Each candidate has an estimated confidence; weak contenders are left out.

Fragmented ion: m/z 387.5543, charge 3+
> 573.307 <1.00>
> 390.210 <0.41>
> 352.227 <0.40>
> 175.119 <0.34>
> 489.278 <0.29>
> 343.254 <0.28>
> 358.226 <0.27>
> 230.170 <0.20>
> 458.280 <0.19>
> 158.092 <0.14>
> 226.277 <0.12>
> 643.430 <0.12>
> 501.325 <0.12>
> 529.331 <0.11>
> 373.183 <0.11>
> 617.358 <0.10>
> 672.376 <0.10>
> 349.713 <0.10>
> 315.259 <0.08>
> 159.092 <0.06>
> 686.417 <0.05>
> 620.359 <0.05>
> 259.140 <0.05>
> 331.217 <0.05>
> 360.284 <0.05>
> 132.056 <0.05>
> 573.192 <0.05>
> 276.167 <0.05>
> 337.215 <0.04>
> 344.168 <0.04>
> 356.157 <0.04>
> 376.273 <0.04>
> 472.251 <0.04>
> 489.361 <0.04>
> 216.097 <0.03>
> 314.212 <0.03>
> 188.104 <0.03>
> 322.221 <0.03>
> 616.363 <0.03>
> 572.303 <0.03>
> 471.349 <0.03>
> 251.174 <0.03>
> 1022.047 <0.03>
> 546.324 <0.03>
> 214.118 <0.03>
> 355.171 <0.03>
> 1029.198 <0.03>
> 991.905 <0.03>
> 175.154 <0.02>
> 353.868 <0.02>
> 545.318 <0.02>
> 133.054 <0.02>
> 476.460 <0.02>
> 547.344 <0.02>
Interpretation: (tmt)-IDDVVNTR (very strong, 99%)
Precursor error: +0.9 ppm
From protein: T-complex protein 1 subunit delta (CCT4, P50991)
Protein positions: 532-539
Order not shown by the fragments: none
Fragment ions:
b3: 573.307
y3: 390.210
y1: 175.119
y4: 489.278
b1: 343.254
intact tag: 230.170
b2: 458.280
y1-NH3: 158.092
y3-NH3: 373.183
b4: 672.376
a1: 315.259
y2-NH3: 259.140
y2: 276.167
y4-NH3: 472.251
NT internal: 216.097
NT-CO internal: 188.104
VN internal: 214.118
a3: 545.318

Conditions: Sample organism: Homo sapiens. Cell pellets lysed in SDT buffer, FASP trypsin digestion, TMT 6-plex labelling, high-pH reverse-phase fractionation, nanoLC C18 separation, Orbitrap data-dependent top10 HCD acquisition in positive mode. Conditions of this sample: strain: SaOS-2; material: osteosarcoma cells; tmt mix: MST4 overexpression and empty vector control, three replicates each. Proteolysis: trypsin. MS2 spectra: HCD, acquired on Orbitrap Fusion.